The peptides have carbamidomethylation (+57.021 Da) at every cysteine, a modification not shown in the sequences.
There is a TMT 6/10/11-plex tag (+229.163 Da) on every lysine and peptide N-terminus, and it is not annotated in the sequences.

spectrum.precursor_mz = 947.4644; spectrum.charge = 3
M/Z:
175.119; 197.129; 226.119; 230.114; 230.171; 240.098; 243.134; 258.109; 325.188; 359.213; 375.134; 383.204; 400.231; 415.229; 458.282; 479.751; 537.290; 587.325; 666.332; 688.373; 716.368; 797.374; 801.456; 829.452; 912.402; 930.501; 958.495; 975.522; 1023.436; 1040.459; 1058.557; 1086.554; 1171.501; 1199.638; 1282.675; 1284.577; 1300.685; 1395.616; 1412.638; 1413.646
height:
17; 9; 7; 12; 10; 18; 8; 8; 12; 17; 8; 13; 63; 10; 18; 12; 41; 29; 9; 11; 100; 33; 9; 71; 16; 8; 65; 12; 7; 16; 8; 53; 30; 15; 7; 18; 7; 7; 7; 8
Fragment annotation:
716.368 → b4
829.452 → b5
958.495 → b6
400.231 → y3
1086.554 → b7
537.290 → y4
797.374 → y6
1171.501 → y9
587.325 → b3
240.098 → EQ-H2O internal
1284.577 → y10
458.282 → b2
359.213 → b1
175.119 → y1
1040.459 → y8
912.402 → y7
1199.638 → b8
383.204 → y3-NH3
230.114 → TQ internal
688.373 → a4
230.171 → tag ion
801.456 → a5
666.332 → y5
243.134 → EL internal
1058.557 → a7
930.501 → a6
258.109 → EQ internal
1413.646 → y11 13C
375.134 → MQD internal
1282.675 → b9-H2O
1023.436 → y8-NH3
1412.638 → y11
1395.616 → y11-NH3
226.119 → PQ internal
1300.685 → b9
Match: EVEELEQLTQQLMQDMEHPQR
Match confidence: 0.99
Lower-ranked matches: none in contention
PTMs: only the fixed ones
Monoisotopic mass: 2839.3683 Da
Precursor error: +1.1 ppm
Bonds covered: 19 of 20
Source protein: Zyxin (ZYX, Q15942)
Species: Homo sapiens
Neutral mass: 2839.371 Da
Order taken from the database: P19-Q20

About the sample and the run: Species of origin: Homo sapiens. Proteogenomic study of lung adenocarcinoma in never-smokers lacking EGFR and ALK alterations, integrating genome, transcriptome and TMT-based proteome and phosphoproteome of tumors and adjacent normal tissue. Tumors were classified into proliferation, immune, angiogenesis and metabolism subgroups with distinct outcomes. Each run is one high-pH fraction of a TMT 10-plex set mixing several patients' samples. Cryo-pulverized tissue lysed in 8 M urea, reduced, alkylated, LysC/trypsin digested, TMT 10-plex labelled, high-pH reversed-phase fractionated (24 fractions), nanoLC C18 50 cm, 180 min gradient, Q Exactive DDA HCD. Sample details: material: lung tissue; clinical group: never-smoker lung adenocarcinoma without EGFR or ALK alteration; extract: tryptic peptides, high-pH reversed-phase fraction, global proteome; fraction: 1. Protease for the digest: trypsin. Note that the data were acquired on Q Exactive with HCD fragmentation.